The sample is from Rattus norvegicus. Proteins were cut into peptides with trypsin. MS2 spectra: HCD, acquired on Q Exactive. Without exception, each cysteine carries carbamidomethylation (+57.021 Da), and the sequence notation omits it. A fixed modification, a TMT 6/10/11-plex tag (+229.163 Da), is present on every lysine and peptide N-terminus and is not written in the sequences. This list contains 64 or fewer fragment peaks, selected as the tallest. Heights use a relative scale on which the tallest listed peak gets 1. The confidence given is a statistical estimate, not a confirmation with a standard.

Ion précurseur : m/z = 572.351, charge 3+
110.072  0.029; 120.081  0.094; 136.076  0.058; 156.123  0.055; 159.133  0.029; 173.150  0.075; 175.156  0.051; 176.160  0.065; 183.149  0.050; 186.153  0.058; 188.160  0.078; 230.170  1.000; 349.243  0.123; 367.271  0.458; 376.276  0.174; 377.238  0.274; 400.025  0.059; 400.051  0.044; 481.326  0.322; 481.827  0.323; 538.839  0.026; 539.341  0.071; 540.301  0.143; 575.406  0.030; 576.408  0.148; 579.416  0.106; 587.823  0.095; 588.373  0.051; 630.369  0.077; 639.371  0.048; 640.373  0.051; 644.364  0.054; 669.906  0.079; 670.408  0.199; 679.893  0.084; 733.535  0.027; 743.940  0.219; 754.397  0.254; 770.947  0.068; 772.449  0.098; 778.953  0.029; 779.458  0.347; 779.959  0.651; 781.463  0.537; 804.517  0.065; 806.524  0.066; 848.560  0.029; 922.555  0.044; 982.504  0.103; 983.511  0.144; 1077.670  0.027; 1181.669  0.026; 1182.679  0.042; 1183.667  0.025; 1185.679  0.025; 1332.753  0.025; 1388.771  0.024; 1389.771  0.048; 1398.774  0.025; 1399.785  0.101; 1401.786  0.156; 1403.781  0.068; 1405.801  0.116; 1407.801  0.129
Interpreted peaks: immonium F = 120.081; immonium Y = 136.076; tag ion = 230.170; a1 = 349.243; y2 2+ = 367.271; y1 = 376.276; b1 = 377.238; y4 2+ = 481.326; y4 2+ isotope = 481.827; y5 2+ = 538.839; b2 = 540.301; y6 2+ = 588.373; b3 = 639.371; y7 2+ = 669.906; y2 = 733.535; b4 = 754.397; y3 = 848.560; b6 = 982.504
Candidate sequences:
1. FYVDLDKK (prob. 99%)
Mods: only the fixed ones
Theoretical neutral mass: 1714.0274 Da
Share of listed intensity explained: 44%
Cleavages seen: 7 of 7